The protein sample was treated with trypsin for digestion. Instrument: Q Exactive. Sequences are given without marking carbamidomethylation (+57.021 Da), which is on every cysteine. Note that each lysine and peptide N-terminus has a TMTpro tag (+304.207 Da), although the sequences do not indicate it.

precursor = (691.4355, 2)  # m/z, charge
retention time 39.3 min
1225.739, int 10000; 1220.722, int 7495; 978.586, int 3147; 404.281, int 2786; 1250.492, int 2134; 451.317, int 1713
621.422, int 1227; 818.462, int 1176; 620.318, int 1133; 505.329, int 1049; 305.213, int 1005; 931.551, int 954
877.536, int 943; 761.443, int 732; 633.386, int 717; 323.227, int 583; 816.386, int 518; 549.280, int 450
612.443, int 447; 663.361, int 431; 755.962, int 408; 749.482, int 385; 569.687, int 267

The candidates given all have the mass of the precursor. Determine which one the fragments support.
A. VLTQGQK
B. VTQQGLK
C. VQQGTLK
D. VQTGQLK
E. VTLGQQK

VTQQGLK, candidate B. Matched b and y ions by option: 4 for A, 11 for B, 5 for C, 7 for D and 6 for E.

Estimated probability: 0.99
Fragment annotation:
- tag ion, 305.213
- b1, 404.281
- y1, 451.317
- b2, 505.329
- y3, 621.422
- b3, 633.386
- y4, 749.482
- b4, 761.443
- b5, 818.462
- y5, 877.536
- b6, 931.551
- y6, 978.586